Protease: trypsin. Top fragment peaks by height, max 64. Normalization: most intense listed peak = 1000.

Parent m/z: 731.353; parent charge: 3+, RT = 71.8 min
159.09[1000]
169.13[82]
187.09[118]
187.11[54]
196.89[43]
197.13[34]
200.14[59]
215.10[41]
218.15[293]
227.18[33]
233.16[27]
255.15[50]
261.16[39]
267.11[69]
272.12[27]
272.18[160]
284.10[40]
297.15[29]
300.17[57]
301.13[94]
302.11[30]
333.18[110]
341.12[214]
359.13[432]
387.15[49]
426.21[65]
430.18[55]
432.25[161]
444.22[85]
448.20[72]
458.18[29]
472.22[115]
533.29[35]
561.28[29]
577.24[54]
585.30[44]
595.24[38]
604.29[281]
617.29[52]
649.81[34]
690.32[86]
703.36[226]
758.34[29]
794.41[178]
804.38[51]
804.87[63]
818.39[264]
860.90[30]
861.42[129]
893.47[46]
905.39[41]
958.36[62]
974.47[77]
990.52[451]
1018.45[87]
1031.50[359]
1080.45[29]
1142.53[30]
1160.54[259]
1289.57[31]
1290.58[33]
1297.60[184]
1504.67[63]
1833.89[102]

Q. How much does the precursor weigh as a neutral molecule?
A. Applying (m/z − 1.00728) × 3 yields 2191.037 Da.

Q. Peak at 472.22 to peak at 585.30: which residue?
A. For a gap of 113.08, the match is leucine or isoleucine (L/I), with residue mass 113.08.

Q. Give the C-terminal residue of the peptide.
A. K = lysine.

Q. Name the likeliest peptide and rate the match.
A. GDWILFYHEGGVDVGDVDAK - fairly high

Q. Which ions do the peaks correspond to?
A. y2 218.15 | y3 333.18 | y4 432.25 | y6 604.29 | y7 703.36 | y8 818.39 | y10 974.47 | y11 1031.50 | y12 1160.54 | y13 1297.60 | y15^2 804.38 | y16^2 860.90 | y17 1833.89 | b3 359.13 | b4 472.22 | b5 585.30 | y2-H2O 200.14 | y12-H2O 1142.53 | b3-H2O 341.12 | a4 444.22 | int VD-CO 187.11 | int VD 215.10 | int IL 227.18 | int LF-CO 233.16 | int LF 261.16 | int HE 267.11 | int GVD 272.12 | int WI-CO 272.18 | int WI 300.17 | int YH 301.13 | int DW 302.11 | int DVGD 387.15 | int FYH 448.20 | int FYHE 577.24 | imm W 159.09

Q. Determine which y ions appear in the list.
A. y2, y3, y4, y6, y7, y8, y10, y11, y12, y13, y15, y16 and y17.

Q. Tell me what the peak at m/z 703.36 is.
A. The identity of the m/z 703.36 peak is y7: the last 7 residues (VGDVDAK), charge 1+.

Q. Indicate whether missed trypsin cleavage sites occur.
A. Zero missed sites.